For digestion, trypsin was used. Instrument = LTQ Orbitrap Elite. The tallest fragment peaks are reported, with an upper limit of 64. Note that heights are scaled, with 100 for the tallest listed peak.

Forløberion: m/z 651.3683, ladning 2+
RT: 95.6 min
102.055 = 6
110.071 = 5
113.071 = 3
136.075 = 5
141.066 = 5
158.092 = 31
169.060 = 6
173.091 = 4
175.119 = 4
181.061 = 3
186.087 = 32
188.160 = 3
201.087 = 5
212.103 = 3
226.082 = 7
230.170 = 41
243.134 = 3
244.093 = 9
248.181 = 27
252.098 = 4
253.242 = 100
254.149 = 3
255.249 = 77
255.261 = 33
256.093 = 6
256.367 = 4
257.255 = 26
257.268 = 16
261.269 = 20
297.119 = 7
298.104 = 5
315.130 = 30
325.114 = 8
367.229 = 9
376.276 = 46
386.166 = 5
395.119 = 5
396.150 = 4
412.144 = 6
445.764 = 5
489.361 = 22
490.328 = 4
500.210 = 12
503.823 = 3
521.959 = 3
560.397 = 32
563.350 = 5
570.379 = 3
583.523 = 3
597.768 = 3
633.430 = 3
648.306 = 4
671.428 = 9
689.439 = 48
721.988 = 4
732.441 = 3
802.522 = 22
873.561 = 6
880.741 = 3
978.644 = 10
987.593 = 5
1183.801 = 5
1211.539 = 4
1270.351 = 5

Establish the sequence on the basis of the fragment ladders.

Precursor neutral mass is 1300.722 Da (m/z 651.3683, charge state 2+).

For the y series, read from the C-terminus and start from water plus a proton (19.018):
y1 376.276: +357.258 = K(+229.16)
y2 489.361: +113.085 = L/I
y3 560.397: +71.036 = A
y4 689.439: +129.042 = E
y5 802.522: +113.083 = L/I
y6 873.561: +71.039 = A
Going from the last y ion to the whole peptide (MH+): 428.17 = a gap, left open

From a start of one proton (1.007), the b ions read from the N-terminal end:
b2 186.087: +185.080 = tentatively A + N, or G + Q, order unknown
b3 315.130: +129.043 = E
b5 500.210: +185.080 = tentatively A + N, or G + Q, order unknown

Joining the ladders at b 315.130 and y 873.561: 114.05 = N

Combined: {185.080}ENALEALK(+229.16). These steps give only the mass of each gap. Any L could be I.

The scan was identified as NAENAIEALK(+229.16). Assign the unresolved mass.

NA accounts for the 185.080 gap (calc. 185.080).
Total: 1300.719 Da calculated, 1300.722 Da from the precursor.

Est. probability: 0.99
Matched peaks: imm. E at 102.055, a2+ at 158.092, b2-NH3+ at 169.060, b2+ at 186.087, whole tag at 230.170, b3-H2O+ at 297.119, b3-NH3+ at 298.104, b3+ at 315.130, y1+ at 376.276, int(AENA) at 386.166, b4-NH3+ at 412.144, y2+ at 489.361, b5+ at 500.210, y3+ at 560.397, y4-H2O+ at 671.428, y4+ at 689.439, y5+ at 802.522, y6+ at 873.561